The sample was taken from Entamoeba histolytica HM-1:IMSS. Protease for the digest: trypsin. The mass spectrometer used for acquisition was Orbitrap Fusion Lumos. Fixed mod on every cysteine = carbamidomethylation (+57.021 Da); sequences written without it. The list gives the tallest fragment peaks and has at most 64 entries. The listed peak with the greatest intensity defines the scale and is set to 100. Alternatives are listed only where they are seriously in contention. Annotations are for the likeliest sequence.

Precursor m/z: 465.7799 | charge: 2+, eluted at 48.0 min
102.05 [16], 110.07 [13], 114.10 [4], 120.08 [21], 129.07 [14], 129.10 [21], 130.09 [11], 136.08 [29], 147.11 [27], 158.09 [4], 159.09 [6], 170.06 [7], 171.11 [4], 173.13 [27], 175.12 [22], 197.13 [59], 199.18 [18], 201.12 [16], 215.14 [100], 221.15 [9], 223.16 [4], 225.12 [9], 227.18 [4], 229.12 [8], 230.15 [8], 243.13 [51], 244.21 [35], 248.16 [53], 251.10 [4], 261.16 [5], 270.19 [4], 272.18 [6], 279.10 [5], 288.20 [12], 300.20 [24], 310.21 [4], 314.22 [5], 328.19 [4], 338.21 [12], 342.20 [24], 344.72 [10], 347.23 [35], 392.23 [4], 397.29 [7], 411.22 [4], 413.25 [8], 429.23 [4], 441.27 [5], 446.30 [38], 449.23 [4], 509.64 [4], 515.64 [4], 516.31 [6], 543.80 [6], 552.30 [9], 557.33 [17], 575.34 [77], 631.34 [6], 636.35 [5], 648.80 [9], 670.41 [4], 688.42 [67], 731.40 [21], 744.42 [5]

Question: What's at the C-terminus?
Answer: Residue: lysine (K).

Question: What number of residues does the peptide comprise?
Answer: It has 8 residues.

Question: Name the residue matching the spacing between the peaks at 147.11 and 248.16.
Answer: Here the gap is 101.05, a match for threonine (T) with its residue mass of 101.05.

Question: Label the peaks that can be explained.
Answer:
102.05 → a1
129.10 → y1-H2O
130.09 → y1-NH3
147.11 → y1
173.13 → internal VT-CO
199.18 → internal II-CO
201.12 → internal VT
215.14 → a2
225.12 → b2-H2O
227.18 → internal II
229.12 → internal EV
230.15 → y2-H2O
243.13 → b2
248.16 → y2
328.19 → internal EVV
338.21 → b3-H2O
342.20 → internal IEV
344.72 → y6++
347.23 → y3
429.23 → internal EVVT
441.27 → internal IEVV
446.30 → y4
557.33 → y5-H2O
575.34 → y5
670.41 → y6-H2O
688.42 → y6

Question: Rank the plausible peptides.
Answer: EIIEVVTK
How sure: 0.99
Other candidates: none found